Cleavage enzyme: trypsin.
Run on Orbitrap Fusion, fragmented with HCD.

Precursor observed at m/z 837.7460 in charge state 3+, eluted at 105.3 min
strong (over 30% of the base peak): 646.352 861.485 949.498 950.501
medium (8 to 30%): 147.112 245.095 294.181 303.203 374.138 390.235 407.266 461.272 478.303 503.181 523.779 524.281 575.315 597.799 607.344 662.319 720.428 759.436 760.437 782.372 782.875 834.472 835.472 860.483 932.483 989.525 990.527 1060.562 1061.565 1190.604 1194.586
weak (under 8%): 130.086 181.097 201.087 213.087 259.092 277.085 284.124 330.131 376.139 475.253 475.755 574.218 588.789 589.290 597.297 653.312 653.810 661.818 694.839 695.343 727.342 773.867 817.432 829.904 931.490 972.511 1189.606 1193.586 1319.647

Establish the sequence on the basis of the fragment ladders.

The 3+ precursor at m/z 837.7460 corresponds to a neutral mass of 2510.216 Da.

Take water plus a proton (19.018) as the start and read the y series from the C-terminus:
y1 147.112: +128.094 = K
y ion 303.203: +156.091 = possibly R, or G + V
y ion 390.235: +87.032 = S
y ion 461.272: +71.037 = A
y ion 575.315: +114.043 = N
y ion 646.352: +71.037 = A
y ion 759.436: +113.084 = L/I
y ion 860.483: +101.047 = T
y ion 989.525: +129.042 = E
y ion 1060.562: +71.037 = A
y ion 1189.606: +129.044 = E
Remaining mass between the last y ion and MH+: 1321.62 = a gap, not read here

The b-ion series, read from the N-terminus, with a start of 1.007 (one proton):
b ion 294.181: +293.174 = possibly H + R
b ion 407.266: +113.085 = L/I
b ion 478.303: +71.037 = A
b ion 607.344: +129.041 = E
b ion 720.428: +113.084 = L/I
b ion 834.472: +114.044 = N
b ion 949.498: +115.026 = D
b ion 1193.586: +244.088 = possibly D + E, or M(+15.99) + P

b 1193.586 plus y 1189.606 differs from the neutral mass plus two protons by 129.04 = E

What the steps support is (293.174 Da)LAELND(244.088 Da)EEAETLANAS(156.091 Da)K; they leave the rest open. Leu and Ile weigh the same, so both are written L.

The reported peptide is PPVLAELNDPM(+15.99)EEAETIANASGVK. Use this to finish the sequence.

The gap of 293.174 is PPV, calculated 293.174.
The gap of 244.088 is PM(+15.99), calculated 244.088.
The gap of 156.091 is GV, calculated 156.090.
The peptide's calculated mass is 2510.221 Da.

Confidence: high
Annotation: {"147.112": "y1+", "303.203": "y3+", "390.235": "y4+", "461.272": "y5+", "575.315": "y6+", "646.352": "y7+", "759.436": "y8+", "860.483": "y9+", "989.525": "y10+", "1060.562": "y11+", "1189.606": "y12+", "294.181": "b3+", "407.266": "b4+", "478.303": "b5+", "607.344": "b6+", "720.428": "b7+", "834.472": "b8+", "949.498": "b9+", "1193.586": "b11+", "130.086": "y1-NH3+", "931.490": "b9-H2O+", "201.087": "int AE", "213.087": "int DP", "245.095": "int PM(+15.99)", "259.092": "int EE", "277.085": "int M(+15.99)E", "330.131": "int EEA", "374.138": "int PM(+15.99)E", "503.181": "int PM(+15.99)EE", "574.218": "int PM(+15.99)EEA", "835.472": "b8+ iso1", "990.527": "y10+ iso1", "1194.586": "b11+ iso1"}